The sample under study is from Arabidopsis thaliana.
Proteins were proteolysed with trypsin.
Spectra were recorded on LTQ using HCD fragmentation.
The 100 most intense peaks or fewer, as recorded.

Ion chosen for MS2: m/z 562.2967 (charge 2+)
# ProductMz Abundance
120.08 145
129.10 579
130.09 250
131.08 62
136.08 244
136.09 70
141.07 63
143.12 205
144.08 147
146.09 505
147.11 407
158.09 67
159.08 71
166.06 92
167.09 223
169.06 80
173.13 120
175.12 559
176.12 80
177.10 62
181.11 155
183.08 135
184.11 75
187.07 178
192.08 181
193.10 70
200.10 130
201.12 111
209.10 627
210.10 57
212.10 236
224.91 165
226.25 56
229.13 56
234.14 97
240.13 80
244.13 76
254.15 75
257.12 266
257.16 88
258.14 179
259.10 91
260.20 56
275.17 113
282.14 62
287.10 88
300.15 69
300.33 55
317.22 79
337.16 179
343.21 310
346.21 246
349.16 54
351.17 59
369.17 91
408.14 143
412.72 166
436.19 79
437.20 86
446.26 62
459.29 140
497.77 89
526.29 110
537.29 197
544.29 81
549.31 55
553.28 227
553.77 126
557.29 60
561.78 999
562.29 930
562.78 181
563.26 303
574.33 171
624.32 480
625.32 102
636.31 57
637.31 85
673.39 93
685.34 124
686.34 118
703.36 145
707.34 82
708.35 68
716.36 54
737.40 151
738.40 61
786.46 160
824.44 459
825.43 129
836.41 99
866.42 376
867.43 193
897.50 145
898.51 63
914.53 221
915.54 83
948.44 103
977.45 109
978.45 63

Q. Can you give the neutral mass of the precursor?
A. 1122.579 Da, i.e. (m/z − 1.00728) × 2.

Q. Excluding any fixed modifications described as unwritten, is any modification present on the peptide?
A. Yes, it has carbamidomethylation on H7.

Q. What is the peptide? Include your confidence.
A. EGISISH[Carbamidomethyl]PAR (prob. 90%)

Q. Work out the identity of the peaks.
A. 158.09 y(1)-NH3, 159.08 a(2), 169.06 b(2)-H2O, 175.12 y(1), 176.12 y(1) iso1, 187.07 b(2), 229.13 y(2)-NH3, 240.13 int. GIS-H2O, 258.14 int. GIS, 282.14 b(3)-H2O, 300.15 b(3), 343.21 y(3), 369.17 b(4)-H2O, 412.72 y(7)++, 497.77 y(9)++, 537.29 y(4), 562.29 parent++, 624.32 y(5), 625.32 y(5) iso1, 737.40 y(6), 738.40 y(6) iso1, 824.44 y(7), 825.43 y(7) iso1